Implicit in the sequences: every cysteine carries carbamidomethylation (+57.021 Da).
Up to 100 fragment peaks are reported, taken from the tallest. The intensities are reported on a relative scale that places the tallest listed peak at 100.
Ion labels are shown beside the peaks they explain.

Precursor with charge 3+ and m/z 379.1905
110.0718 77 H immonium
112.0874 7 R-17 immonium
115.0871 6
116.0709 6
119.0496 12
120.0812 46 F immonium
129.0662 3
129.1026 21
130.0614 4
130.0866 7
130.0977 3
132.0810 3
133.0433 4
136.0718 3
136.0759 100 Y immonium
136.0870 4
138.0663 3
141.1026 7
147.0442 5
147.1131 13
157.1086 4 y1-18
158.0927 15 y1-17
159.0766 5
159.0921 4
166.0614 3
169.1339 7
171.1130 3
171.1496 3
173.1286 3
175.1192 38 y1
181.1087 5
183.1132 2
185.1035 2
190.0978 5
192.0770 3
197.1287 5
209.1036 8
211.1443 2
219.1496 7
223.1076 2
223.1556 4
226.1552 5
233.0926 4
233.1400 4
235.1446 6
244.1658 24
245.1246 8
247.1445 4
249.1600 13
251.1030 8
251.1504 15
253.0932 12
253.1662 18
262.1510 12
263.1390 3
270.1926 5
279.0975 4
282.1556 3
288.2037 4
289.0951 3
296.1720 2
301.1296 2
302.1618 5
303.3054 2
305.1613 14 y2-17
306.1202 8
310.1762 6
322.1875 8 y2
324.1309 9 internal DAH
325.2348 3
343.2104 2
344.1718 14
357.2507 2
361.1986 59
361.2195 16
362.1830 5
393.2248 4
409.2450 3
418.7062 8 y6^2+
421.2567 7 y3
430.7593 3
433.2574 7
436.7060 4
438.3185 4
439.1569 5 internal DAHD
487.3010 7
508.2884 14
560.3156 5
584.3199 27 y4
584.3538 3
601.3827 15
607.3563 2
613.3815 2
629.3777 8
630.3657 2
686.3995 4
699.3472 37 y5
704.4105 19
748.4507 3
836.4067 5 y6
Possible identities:
1) IDAHDYVFR (0.99)
Theoretical neutral mass: 1134.5458 Da
Precursor mass error: +3.4 ppm
Matched intensity: 42%
Source protein: Alpha-N-acetylgalactosaminide alpha-2,6-sialyltransferase 2 (St6galnac2, P70277)
Residues: 168-176
Organism: Mus musculus
Observed mass: 1134.550 Da
Order not shown by the fragments: I1-A3
Apparently also in the isolation window: YIRPVFVSR [z=3] - y2 262.1510, y3 361.2195, b3 433.2574, y4 508.2884, y5 607.3563, b5 629.3777, y6 704.4105

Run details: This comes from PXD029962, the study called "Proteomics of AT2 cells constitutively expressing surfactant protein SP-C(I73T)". The sample material stems from Mus musculus. AT2 cells isolated, proteins extracted by MPLEx, reduced, alkylated, trypsin digested, C18 desalted; nanoLC (70 cm C18) on Q Exactive HF-X, data-dependent HCD, label-free. The sample: strain: C57BL/6J; material: isolated lung alveolar type 2 cells; genotype: Sftpc I73T knock-in with Emc3 deletion in AT2 cells (I73T/CreERT;Emc3 flox/flox). Cleaved with trypsin. Note that fragmentation was by HCD.